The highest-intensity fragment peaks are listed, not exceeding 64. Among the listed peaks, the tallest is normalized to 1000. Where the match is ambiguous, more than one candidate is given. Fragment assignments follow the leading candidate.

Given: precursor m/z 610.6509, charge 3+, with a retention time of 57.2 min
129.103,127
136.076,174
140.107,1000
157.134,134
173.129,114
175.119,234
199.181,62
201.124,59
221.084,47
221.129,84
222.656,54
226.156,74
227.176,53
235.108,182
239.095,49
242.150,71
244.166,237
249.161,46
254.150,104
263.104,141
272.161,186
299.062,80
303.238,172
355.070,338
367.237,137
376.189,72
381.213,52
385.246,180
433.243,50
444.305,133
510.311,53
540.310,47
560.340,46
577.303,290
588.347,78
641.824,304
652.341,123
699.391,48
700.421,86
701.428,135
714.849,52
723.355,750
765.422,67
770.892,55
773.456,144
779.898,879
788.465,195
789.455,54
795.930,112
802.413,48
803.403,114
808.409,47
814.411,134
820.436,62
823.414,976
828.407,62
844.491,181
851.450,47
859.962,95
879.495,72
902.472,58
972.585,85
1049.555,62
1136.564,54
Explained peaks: 175.119: y1, 444.305: y3, 222.656: y3++, 820.436: y7, 577.303: y10++, 641.824: y11++, 723.355: y12++, 779.898: y13++, 823.414: y14++, 272.161: b2, 385.246: b3, 802.413: y7-H2O, 803.403: y7-NH3, 902.472: y8-NH3, 1136.564: y10-NH3, 714.849: y12-NH3++, 770.892: y13-H2O++, 814.411: y14-H2O++, 254.150: b2-H2O, 367.237: b3-H2O, 157.134: a1, 244.166: a2, 173.129: int(SL-CO), 201.124: int(SL), 235.108: int(SF), 136.076: immonium Y
Candidate: K(prop)SLYESFVSSSDRLR
Posterior probability: 85%
Other contenders: another sequence or form (15%)
Molecular formula: C80H128N22O27
Calculated mass: 1828.9319 Da
Matched intensity: 57%
Backbone bonds with an ion: 8 of 14
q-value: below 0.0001
Taxon: Homo sapiens
Precursor neutral mass: 1828.931 Da
Order taken from the database: S6-V8, S9-D12, R13-L14

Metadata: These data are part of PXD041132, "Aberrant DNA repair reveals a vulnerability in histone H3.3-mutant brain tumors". Derived from Homo sapiens. Experimental condition: strain: U2OS; material: cells (histone gel bands from total extract). Proteolysis was carried out with trypsin. Precursors were fragmented using HCD; instrument: Q Exactive HF.